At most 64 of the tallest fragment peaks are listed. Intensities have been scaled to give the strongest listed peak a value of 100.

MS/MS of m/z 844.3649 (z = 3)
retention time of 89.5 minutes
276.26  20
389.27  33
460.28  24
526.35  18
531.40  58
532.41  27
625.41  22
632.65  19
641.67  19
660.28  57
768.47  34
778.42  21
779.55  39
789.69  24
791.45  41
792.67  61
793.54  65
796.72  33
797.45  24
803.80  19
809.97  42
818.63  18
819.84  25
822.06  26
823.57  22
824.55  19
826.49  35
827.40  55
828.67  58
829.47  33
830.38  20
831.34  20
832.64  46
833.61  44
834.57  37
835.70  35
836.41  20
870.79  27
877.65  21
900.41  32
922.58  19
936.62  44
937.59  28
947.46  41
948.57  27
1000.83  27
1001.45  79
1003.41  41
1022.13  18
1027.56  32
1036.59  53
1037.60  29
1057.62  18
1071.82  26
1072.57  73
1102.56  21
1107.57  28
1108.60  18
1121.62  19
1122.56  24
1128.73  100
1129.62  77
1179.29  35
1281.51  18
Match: GFC(cam)HLYSGQEAC(cam)C(pam)VGMEAAITR
Certainty: 0.75
Peak assignments:
y2+ 276.26
y3+ 389.27
y4+ 460.28
y5+ 531.40
y5+ 13C 532.41
y11++ 641.67
y6+ 660.28
b6+ 778.42
y7+ 791.45
b13++ 792.67
y8-NH3+ 831.34
b15++ 870.79
y16++ 877.65
b16++ 936.62
y9+ 947.46
y9+ 13C 948.57
b17++ 1000.83
b18++ 1036.59
b19++ 1071.82
y10+ 1121.62
b20++ 1128.73
b21++ or b10+ 1179.29
y11+ 1281.51

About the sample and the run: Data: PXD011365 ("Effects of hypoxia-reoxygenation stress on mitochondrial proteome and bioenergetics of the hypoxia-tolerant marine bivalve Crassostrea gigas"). The sample was taken from Magallana gigas. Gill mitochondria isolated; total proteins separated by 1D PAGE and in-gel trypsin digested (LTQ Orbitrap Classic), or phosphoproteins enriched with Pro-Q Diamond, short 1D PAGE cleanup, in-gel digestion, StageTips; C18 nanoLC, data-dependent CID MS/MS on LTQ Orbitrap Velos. Protein digestion was performed with trypsin. Acquired with CID fragmentation. The fragment scans are low resolution (about ±0.5 m/z).